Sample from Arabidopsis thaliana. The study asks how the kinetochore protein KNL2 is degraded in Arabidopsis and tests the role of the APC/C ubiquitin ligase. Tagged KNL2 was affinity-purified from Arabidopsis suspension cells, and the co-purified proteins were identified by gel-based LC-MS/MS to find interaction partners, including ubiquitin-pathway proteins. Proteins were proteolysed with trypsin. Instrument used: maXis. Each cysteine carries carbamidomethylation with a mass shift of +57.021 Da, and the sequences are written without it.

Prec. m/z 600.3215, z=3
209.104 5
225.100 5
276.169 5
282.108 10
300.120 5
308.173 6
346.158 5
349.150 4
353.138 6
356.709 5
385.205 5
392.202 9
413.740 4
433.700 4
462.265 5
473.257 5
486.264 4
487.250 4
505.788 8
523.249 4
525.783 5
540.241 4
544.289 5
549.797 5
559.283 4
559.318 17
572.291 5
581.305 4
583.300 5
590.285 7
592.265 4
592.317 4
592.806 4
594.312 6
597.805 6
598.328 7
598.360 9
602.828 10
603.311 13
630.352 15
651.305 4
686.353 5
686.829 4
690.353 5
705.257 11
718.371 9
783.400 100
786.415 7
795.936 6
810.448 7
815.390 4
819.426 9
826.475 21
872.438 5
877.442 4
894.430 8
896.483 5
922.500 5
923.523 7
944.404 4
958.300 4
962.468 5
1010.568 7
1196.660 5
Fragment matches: 810.448 (y7) | 923.523 (y8 +L) | 462.265 (y8²⁺) | 1010.568 (y9 +S) | 505.788 (y9²⁺) | 1196.660 (y11 +SV) | 795.936 (y15²⁺) | 209.104 (b2 +AH) | 346.158 (b3 +H) | 603.311 (b6 +SVA) | 486.264 (b10-H2O²⁺) | 718.371 (b14-H2O²⁺) | 594.312 (prec-H2O³⁺)
Proposed sequence: AHHSVASVSLDHLVAQK
Estimated confidence: 90%
Mods: none
Precursor mass error: -3.3 ppm
Explained intensity: 18%
Residues whose order the peaks leave open: A1-H2, S4-A6, S7-V8, D11-K17